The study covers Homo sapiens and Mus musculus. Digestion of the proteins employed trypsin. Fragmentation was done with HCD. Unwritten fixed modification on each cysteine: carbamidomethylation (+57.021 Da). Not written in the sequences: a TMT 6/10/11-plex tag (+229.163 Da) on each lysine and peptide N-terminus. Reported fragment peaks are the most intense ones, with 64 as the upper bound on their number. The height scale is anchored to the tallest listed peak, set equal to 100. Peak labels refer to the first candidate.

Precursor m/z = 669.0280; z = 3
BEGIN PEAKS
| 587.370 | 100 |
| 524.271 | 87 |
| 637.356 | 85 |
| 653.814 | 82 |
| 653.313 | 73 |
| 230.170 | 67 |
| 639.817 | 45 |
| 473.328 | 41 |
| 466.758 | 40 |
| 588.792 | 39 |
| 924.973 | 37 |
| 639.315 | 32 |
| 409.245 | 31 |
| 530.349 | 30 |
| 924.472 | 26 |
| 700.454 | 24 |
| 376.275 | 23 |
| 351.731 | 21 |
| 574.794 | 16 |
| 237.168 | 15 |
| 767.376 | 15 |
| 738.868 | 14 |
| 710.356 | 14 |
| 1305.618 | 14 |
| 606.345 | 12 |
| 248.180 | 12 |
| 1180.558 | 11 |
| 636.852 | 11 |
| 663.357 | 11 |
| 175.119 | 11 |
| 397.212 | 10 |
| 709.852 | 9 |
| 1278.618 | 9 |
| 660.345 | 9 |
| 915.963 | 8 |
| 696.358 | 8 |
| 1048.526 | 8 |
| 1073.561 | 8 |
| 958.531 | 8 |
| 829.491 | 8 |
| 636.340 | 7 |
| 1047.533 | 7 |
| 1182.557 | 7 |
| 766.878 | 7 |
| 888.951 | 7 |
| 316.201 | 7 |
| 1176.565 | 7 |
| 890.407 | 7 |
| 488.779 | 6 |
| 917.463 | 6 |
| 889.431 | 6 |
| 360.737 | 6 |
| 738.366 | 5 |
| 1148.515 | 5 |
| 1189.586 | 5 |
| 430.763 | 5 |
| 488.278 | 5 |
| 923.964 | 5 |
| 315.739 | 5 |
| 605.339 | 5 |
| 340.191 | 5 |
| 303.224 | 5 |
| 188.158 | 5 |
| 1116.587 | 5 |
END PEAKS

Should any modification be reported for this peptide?
Modifications to report: none.

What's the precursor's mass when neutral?
2004.062 Da; that is (m/z − 1.00728) times 3.

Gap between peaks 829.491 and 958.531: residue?
A residue mass of 129.043, that of glutamate (E), matches the observed gap of 129.040.

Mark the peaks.
mz,ion
376.28,y1
473.33,y2
237.17,y2^2+
530.35,y3
587.37,y4
700.45,y5
829.49,y6
958.53,y7
1073.56,y8
351.73,b2^2+
409.25,b3^2+
466.76,b4^2+
1047.53,b5
524.27,b5^2+
588.79,b6^2+
1305.62,b7
653.31,b7^2+
709.85,b8^2+
738.37,b9^2+
766.88,b10^2+
663.36,precursor-NH3^3+
230.17,whole tag
653.81,b7^2+ M+1
710.36,b8^2+ M+1

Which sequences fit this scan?
1. KDDDDEEIGGPK (0.99)

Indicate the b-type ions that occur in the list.
b2, b3, b4, b5, b6, b7, b8, b9 and b10.

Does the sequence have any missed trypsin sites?
Cleavage did not occur after K1; the total is 1.

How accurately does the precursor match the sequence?
Taking 669.0279 as the calculated m/z, the error equals +0.1 ppm.

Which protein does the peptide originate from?
N-alpha-acetyltransferase 15, NatA auxiliary subunit (NAA15, Q9BXJ9, Homo sapiens), residues 628 to 639; it is shared, with other genes numbering 1.